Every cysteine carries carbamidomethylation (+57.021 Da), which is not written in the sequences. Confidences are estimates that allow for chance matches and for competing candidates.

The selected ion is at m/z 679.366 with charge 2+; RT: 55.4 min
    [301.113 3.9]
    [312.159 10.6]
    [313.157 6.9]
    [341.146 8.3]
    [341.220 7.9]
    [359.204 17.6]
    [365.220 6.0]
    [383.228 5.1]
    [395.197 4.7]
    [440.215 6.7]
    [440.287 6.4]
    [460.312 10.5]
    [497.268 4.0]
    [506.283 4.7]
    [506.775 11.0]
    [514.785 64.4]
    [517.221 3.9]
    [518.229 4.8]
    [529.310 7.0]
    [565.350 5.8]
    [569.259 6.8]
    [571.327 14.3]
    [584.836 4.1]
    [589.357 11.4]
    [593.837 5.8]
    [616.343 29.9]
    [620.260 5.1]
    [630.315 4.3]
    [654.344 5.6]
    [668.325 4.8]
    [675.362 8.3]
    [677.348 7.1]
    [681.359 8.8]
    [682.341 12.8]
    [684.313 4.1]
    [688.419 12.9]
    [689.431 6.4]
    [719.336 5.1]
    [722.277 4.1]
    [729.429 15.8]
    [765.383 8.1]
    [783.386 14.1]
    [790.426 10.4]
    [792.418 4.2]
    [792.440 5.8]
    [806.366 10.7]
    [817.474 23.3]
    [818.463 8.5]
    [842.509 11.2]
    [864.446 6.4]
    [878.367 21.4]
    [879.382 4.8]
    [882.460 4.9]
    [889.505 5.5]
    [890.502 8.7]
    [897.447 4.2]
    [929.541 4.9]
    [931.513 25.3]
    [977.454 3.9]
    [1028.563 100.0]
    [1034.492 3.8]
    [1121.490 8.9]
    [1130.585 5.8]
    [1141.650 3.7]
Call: DTLPNEVELTVK, probability 99%
Modified residues: none | Chemical formula: C59H100N14O22 | Monoisotopic mass: 1356.7137 Da | Backbone bonds with an ion: 7 of 11 | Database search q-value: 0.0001 | Neutral mass: 1356.717 Da
Identified fragments: {"b3-H2O": 312.159, "internal PNE": 341.146, "internal PNEV": 440.215, "y4": 460.312, "y9²⁺": 514.785, "internal PNEVE": 569.259, "y10²⁺": 571.327, "y5": 589.357, "internal PNEVEL": 682.341, "y6": 688.419, "y7": 817.474, "y8": 931.513, "y9": 1028.563, "y10": 1141.650}

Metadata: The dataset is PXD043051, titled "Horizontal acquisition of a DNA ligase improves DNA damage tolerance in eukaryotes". The sample under study is from Adineta vaga. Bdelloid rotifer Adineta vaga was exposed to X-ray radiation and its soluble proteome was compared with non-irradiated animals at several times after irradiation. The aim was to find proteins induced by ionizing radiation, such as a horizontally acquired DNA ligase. Sample conditions: material: whole animal soluble protein extract. The protease used was trypsin. The mass spectrometer used for acquisition was timsTOF Pro.